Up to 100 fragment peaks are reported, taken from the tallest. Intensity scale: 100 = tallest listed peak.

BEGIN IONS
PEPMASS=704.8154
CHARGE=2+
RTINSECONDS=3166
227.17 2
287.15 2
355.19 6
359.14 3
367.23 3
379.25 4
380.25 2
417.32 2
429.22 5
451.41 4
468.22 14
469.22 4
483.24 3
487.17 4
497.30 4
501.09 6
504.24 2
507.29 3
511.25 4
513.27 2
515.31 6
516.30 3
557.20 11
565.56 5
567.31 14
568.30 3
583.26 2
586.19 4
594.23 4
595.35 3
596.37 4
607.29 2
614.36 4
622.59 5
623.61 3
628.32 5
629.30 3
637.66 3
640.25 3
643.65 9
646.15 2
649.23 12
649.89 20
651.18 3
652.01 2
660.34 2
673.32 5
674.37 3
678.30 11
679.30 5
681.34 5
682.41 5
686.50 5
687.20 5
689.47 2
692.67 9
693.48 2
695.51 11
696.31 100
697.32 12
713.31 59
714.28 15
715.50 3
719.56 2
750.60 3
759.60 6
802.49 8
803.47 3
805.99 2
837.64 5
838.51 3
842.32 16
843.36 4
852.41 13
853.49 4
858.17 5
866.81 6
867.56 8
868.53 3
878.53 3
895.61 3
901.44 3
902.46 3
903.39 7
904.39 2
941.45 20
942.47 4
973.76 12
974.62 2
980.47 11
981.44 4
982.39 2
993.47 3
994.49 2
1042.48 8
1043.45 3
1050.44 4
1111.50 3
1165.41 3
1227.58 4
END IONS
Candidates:
* SDPEQGVEVTGQY - 0.99
Molecular formula: C59H89N15O25
Calculated monoisotopic mass: 1407.6154 Da
Intensity explained: 51%
Cleavages seen: 7 of 12
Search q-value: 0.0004
From protein: Inter-alpha-trypsin inhibitor heavy chain H4 (ITIH4, Q14624)
Species: Homo sapiens
Residues whose order the peaks leave open: S1-E4, G6-V7, G11-Q12
Fragment assignments:
y3 367.23
b4 429.22
y4 468.22
y4 isotope 469.22
b5 557.20
y5 567.31
y5 isotope 568.30
y6-H2O 678.30
y6 696.31
y6 isotope 697.32
b7 713.31
b7 isotope 714.28
b8 842.32
b8 isotope 843.36
y8 852.41
y8 isotope 853.49
b9 941.45
b9 isotope 942.47
y9 980.47
y9 isotope 981.44
b10 1042.48
b10 isotope 1043.45
b12 1227.58

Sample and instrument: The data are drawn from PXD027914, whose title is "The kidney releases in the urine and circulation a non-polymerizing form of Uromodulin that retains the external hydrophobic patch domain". Organism of origin: Homo sapiens. Experimental condition: method: Orbitrap Fusion Lumos, chymotrypsin digest, CID. The digest was prepared with chymotrypsin. These are CID spectra. Expect fragment mass errors of up to 0.5 m/z.